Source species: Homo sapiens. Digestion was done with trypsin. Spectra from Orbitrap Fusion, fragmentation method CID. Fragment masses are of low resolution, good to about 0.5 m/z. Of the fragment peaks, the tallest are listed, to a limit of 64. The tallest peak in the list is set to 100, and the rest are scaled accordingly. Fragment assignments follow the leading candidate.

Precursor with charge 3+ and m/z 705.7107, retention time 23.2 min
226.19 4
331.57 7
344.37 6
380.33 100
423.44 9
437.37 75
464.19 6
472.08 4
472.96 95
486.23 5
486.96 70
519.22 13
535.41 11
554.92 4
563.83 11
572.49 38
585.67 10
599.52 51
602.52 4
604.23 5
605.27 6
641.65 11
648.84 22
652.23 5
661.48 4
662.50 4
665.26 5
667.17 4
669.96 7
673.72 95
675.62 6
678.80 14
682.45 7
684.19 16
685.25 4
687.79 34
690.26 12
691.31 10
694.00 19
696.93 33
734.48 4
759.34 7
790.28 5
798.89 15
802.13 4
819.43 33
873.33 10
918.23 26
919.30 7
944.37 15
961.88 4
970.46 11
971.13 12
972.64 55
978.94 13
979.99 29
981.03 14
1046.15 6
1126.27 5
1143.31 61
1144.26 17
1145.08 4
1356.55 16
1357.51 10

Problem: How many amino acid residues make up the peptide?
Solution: Peptide length = 15 residues.

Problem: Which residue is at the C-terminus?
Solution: Arginine, R.

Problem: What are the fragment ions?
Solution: b3(2+) = 380.33, b4(2+) = 437.37, b5(2+) = 486.96, y4 = 519.22, b6(2+) = 535.41, y10(2+) = 572.49, b7(2+) = 599.52, b8(2+) = 648.84, y12-18(2+) = 669.96, y12(2+) = 678.80, b9-18(2+) = 696.93, b10(2+) = 734.48, b3 = 759.34, b11(2+) = 798.89, y7 = 819.43, b4 = 873.33, y8 = 918.23, y8 M+1 = 919.30, b14(2+) = 971.13, b5 = 972.64, y10 = 1143.31, y10 M+1 = 1144.26, y12 = 1356.55, y12 M+1 = 1357.51

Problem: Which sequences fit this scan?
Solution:
1. [TMT6plex]-K[TMT6plex]GDNVPQVNGENTER (0.99)

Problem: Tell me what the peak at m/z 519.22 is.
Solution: The peak at m/z 519.22 belongs to y4, i.e. the last 4 residues (NTER), charge 1+.